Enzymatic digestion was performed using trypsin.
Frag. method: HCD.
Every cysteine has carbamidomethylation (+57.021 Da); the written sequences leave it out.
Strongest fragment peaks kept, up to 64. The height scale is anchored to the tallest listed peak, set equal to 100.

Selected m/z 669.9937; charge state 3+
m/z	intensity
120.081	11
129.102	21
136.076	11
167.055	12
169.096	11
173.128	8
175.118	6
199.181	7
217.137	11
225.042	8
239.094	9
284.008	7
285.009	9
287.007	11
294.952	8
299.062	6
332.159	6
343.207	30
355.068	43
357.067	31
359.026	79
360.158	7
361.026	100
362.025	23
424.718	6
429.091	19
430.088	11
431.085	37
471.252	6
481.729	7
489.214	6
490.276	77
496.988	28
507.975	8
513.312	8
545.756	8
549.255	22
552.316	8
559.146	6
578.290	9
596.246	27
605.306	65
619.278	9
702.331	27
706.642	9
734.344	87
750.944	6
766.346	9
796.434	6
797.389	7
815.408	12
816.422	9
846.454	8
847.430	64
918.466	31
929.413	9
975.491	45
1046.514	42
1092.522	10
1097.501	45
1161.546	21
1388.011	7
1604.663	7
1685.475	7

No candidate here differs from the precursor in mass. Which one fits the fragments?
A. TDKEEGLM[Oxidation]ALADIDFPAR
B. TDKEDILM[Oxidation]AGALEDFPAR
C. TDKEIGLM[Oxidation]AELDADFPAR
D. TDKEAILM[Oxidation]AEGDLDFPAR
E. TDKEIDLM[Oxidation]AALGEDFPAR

Which one? B, TDKEDILM[Oxidation]AGALEDFPAR. Counting the matched b and y ions gives 5 for A, 14 for B, 6 for C, 8 for D and 10 for E.

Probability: 99%
Ions assigned:
120.081,immonium F
169.096,int. PA
175.118,y1
343.207,y3
481.729,b8++
490.276,y4
545.756,b10++
605.306,y5
702.331,b6
734.344,y6
815.408,b7
847.430,y7
918.466,y8
975.491,y9
1046.514,y10
1161.546,b11